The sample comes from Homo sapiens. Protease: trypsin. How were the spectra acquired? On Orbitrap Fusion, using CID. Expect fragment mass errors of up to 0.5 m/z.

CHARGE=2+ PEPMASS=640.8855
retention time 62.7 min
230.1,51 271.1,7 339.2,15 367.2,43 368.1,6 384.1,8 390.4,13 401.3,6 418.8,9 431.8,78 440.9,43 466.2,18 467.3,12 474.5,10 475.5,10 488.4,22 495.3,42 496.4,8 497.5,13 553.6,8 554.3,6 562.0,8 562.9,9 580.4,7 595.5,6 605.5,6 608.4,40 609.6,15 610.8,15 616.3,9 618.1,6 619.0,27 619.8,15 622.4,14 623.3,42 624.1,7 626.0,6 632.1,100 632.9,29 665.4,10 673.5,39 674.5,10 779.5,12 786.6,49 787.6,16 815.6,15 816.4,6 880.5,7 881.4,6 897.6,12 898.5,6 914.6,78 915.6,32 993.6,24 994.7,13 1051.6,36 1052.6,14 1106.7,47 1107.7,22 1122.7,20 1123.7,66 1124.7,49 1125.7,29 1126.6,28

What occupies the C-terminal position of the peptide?
It is arginine (R).

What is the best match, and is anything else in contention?
[TMT6plex]-HQIGNTLIR
Chance of being right: 0.99
Other possibilities: -

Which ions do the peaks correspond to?
- 271.1: y2-NH3
- 339.2: a1
- 367.2: b1
- 368.1: b1 isotope
- 390.4: b5++
- 401.3: y3
- 440.9: b6++
- 495.3: b2
- 496.4: b2 isotope
- 497.5: b7++
- 580.4: a3
- 608.4: b3
- 609.6: b3 isotope
- 616.3: y5
- 632.1: precursor-H2O++
- 665.4: b4
- 673.5: y6
- 674.5: y6 isotope
- 779.5: b5
- 786.6: y7
- 787.6: y7 isotope
- 880.5: b6
- 897.6: y8-NH3
- 898.5: y8-NH3 isotope
- 914.6: y8
- 915.6: y8 isotope
- 993.6: b7
- 994.7: b7 isotope
- 1106.7: b8
- 1107.7: b8 isotope